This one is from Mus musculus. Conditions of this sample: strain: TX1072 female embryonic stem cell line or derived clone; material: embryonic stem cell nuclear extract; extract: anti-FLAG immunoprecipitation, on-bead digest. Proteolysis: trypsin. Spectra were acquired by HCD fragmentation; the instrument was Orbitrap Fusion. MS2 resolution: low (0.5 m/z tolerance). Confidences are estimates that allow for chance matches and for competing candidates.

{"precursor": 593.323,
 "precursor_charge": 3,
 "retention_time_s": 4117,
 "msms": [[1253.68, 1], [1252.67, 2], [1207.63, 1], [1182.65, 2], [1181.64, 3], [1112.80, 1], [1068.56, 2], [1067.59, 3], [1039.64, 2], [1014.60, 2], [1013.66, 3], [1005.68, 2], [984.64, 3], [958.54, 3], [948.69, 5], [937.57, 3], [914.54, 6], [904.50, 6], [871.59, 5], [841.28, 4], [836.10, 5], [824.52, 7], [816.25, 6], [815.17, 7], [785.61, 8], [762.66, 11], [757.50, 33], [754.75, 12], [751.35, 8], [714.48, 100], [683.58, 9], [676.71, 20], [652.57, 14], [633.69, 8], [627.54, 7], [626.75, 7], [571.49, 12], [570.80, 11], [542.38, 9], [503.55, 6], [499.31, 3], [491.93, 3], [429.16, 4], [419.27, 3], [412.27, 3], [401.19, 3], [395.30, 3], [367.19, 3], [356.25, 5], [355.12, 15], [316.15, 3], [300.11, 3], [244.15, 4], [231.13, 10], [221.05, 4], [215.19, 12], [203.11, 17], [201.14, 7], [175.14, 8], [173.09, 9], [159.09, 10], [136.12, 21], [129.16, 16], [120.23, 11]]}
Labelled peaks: 129.16 is y(1)-H2O, 136.12 is immonium Y, 215.19 is a(2), 300.11 is b(3), 395.30 is b(4)-H2O, 401.19 is y(4)-H2O, 419.27 is y(4), 542.38 is b(10)^2+, 626.75 is y(11)^2+, 683.58 is y(12)^2+, 824.52 is y(7), 841.28 is b(8), 937.57 is y(8), 1181.64 is y(10), 1182.65 is y(10) isotope, 1252.67 is y(11), 1253.68 is y(11) isotope
Plausible peptides: {"EIGLLADEIEIYGKSK": "90%"}
Chemical formula: C80H132N18O27
Calculated mass: 1776.9509 Da
Explained intensity: 20%
Bond coverage: 8 of 15
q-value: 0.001
From protein: Monofunctional C1-tetrahydrofolate synthase, mitochondrial (Mthfd1l, Q3V3R1)
Location: 379-394
Taxon: Mus musculus